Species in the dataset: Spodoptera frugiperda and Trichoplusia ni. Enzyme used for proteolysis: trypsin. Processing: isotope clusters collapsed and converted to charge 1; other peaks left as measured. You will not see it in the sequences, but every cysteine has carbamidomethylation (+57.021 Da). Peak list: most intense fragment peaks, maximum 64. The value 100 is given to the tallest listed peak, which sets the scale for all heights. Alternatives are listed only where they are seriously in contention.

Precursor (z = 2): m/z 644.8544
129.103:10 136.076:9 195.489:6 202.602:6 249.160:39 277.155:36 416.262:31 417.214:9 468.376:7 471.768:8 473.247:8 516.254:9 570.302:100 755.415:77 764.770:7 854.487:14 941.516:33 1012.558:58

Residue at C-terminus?
Arginine, R.

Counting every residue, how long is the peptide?
A total of 12 residues.

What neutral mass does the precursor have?
By the relation M = (m/z − 1.00728) × 2, M is 1287.694 Da.

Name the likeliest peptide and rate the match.
YLASVGKPPNSR
Confidence in the match: secure

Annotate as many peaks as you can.
473.25 = y4+, 570.30 = y5+, 755.42 = y7+, 854.49 = y8+, 941.52 = y9+, 1012.56 = y10+, 277.16 = b2+, 417.21 = b4-H2O+, 249.16 = a2+, 136.08 = immonium Y